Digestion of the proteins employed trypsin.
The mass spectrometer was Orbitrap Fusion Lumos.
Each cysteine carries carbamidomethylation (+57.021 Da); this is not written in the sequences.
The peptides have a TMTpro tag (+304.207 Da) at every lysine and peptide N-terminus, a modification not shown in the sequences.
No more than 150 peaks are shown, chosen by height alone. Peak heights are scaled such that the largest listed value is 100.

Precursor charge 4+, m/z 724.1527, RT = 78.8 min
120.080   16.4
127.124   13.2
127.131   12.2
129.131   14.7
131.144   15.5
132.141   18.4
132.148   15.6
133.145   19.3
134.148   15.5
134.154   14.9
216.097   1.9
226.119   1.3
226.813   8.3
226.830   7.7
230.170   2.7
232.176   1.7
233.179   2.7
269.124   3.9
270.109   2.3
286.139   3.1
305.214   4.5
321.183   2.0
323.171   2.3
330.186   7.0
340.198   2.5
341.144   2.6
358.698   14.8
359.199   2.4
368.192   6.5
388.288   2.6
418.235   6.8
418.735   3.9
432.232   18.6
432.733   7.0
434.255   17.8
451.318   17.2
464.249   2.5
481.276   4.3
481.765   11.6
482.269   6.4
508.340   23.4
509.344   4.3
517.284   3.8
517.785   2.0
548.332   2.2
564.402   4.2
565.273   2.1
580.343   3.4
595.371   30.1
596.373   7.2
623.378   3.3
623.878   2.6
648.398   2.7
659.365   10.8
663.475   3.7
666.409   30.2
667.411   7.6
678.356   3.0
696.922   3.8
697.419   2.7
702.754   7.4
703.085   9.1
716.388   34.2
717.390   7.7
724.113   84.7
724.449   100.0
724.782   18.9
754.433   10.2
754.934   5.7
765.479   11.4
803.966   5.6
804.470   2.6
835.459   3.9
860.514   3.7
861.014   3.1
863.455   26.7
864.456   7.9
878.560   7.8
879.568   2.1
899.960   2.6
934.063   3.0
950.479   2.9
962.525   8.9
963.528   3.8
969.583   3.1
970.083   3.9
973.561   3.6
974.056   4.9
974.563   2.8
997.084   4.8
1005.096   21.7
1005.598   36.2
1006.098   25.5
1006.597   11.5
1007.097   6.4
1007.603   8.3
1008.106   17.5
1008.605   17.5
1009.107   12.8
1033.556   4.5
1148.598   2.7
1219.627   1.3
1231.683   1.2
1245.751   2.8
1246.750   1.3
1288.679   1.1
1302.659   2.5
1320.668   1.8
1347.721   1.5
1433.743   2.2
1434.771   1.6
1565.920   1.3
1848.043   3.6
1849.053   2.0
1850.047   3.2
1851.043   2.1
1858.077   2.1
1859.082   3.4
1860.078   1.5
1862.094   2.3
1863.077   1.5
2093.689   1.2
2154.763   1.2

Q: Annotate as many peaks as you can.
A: y1 +K (451.318), y2 +G (508.340), y3 +S (595.371), y4 +A (666.409), y5 +V (765.479), y6 +L (878.560), y10 (1245.751), y10²⁺ (623.378), b1 +E (434.255), b3 +PQ (659.365), b4 +G (716.388), b5 +F (863.455), b6 +V (962.525), b7 +A (1033.556), b8 +D (1148.598), b9 +A (1219.627), b10 +T (1320.668), b11 +I (1433.743), y4-H2O (648.398), b10-H2O (1302.659), a5 (835.459), int(NT) (216.097), int(PQ) (226.119), int(PNG) (269.124), int(VAD) (286.139), int(PNGV) (368.192), int(PNGVL) (481.276), int(PNGVLV) (580.343), imm. F (120.080), whole tag (305.214), tag reporter (127.124), tag reporter (127.131), tag reporter (129.131), tag reporter (131.144), tag reporter (132.141), tag reporter (132.148), tag reporter (133.145), tag reporter (134.148), tag reporter (134.154), y2+i (509.344), y3+i (596.373), y10²⁺+i (623.878), y4+i (667.411), b4+i (717.390), b5+i (864.456), y6+i (879.568), b6+i (963.528), y10+i (1246.750)

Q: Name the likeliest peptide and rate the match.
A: EPQGFVADATINTPNGVLVASGK
Confidence: 99%
Other candidates: -

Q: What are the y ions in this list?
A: y1, y2, y3, y4, y5, y6 and y10.

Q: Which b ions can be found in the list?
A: b1, b3, b4, b5, b6, b7, b8, b9, b10 and b11.

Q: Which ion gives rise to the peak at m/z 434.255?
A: m/z 434.255 is due to b1, that is, the first residue (E), charge 1+.